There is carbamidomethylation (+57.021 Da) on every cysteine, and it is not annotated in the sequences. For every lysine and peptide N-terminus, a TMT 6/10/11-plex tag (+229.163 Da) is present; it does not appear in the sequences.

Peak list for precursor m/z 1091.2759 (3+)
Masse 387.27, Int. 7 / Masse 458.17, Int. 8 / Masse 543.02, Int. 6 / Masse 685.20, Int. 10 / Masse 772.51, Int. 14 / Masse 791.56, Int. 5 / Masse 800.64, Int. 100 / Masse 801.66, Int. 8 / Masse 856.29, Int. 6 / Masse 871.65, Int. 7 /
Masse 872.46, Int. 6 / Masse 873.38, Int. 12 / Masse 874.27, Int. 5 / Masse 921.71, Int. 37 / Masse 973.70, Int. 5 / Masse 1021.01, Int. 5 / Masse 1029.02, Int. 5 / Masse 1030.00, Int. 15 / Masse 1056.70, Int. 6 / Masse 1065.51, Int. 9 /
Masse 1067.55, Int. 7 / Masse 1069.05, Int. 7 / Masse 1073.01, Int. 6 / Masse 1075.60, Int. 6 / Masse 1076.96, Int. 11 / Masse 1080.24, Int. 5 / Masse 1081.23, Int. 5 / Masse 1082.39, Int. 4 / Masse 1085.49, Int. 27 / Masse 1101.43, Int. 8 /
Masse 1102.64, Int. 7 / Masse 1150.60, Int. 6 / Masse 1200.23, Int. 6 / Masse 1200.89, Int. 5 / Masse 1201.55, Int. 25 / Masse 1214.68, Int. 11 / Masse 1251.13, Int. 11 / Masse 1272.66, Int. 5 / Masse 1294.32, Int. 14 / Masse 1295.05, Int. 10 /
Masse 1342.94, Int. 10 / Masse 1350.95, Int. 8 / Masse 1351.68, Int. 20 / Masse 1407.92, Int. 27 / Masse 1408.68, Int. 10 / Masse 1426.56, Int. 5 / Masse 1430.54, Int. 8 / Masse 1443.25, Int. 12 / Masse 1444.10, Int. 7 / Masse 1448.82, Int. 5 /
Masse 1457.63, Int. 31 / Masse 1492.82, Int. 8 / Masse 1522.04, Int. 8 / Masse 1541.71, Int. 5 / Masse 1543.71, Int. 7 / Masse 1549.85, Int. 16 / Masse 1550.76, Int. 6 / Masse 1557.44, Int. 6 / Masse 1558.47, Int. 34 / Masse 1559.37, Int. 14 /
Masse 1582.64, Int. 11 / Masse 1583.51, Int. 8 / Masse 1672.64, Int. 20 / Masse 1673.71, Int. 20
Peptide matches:
1. EVLNSVTELSEIEPNVFLRPFLEVIR - 0.99
Modifications: only the fixed ones
Bond coverage: 17 of 25
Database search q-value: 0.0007
Protein match: Golgi-specific brefeldin A-resistance guanine nucleotide exchange factor 1 (Gbf1, Q6DFZ1)
Taxon: Mus musculus
Assigned peaks:
Masse 387.27, Int. 7 y_3 / Masse 458.17, Int. 8 b_2 / Masse 543.02, Int. 6 unknown / Masse 685.20, Int. 10 b_4 / Masse 772.51, Int. 14 b_5 or b_12^2+ / Masse 791.56, Int. 5 y_13-H2O^2+ / Masse 800.64, Int. 100 y_13^2+ / Masse 801.66, Int. 8 unknown / Masse 856.29, Int. 6 unknown / Masse 871.65, Int. 7 unknown /
Masse 872.46, Int. 6 unknown / Masse 873.38, Int. 12 y_7 / Masse 874.27, Int. 5 y_7 M+1 / Masse 921.71, Int. 37 y_15^2+ / Masse 973.70, Int. 5 unknown / Masse 1021.01, Int. 5 unknown / Masse 1029.02, Int. 5 unknown / Masse 1030.00, Int. 15 y_17^2+ / Masse 1056.70, Int. 6 b_17-H2O^2+ / Masse 1065.51, Int. 9 b_17^2+ /
Masse 1067.55, Int. 7 unknown / Masse 1069.05, Int. 7 unknown / Masse 1073.01, Int. 6 unknown / Masse 1075.60, Int. 6 unknown / Masse 1076.96, Int. 11 y_18-H2O^2+ / Masse 1080.24, Int. 5 unknown / Masse 1081.23, Int. 5 unknown / Masse 1082.39, Int. 4 unknown / Masse 1085.49, Int. 27 precursor-H2O^3+ / Masse 1101.43, Int. 8 b_8 /
Masse 1102.64, Int. 7 unknown / Masse 1150.60, Int. 6 y_19^2+ / Masse 1200.23, Int. 6 b_19^2+ / Masse 1200.89, Int. 5 unknown / Masse 1201.55, Int. 25 y_20^2+ / Masse 1214.68, Int. 11 b_9 / Masse 1251.13, Int. 11 y_21^2+ / Masse 1272.66, Int. 5 y_10-NH3 / Masse 1294.32, Int. 14 y_22^2+ / Masse 1295.05, Int. 10 unknown /
Masse 1342.94, Int. 10 unknown / Masse 1350.95, Int. 8 unknown / Masse 1351.68, Int. 20 y_23^2+ / Masse 1407.92, Int. 27 y_24^2+ / Masse 1408.68, Int. 10 unknown / Masse 1426.56, Int. 5 unknown / Masse 1430.54, Int. 8 b_11 / Masse 1443.25, Int. 12 b_23^2+ / Masse 1444.10, Int. 7 unknown / Masse 1448.82, Int. 5 unknown /
Masse 1457.63, Int. 31 y_25^2+ / Masse 1492.82, Int. 8 b_24^2+ / Masse 1522.04, Int. 8 unknown / Masse 1541.71, Int. 5 unknown / Masse 1543.71, Int. 7 b_12 / Masse 1549.85, Int. 16 b_25^2+ / Masse 1550.76, Int. 6 unknown / Masse 1557.44, Int. 6 unknown / Masse 1558.47, Int. 34 unknown / Masse 1559.37, Int. 14 unknown /
Masse 1582.64, Int. 11 unknown / Masse 1583.51, Int. 8 unknown / Masse 1672.64, Int. 20 b_13 / Masse 1673.71, Int. 20 b_13 M+1

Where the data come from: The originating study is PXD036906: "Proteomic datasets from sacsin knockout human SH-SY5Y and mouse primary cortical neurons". Species: Mus musculus. The digestion used trypsin. Ions fragmented via CID. Low-resolution MS/MS; allow 0.5 m/z on fragment masses.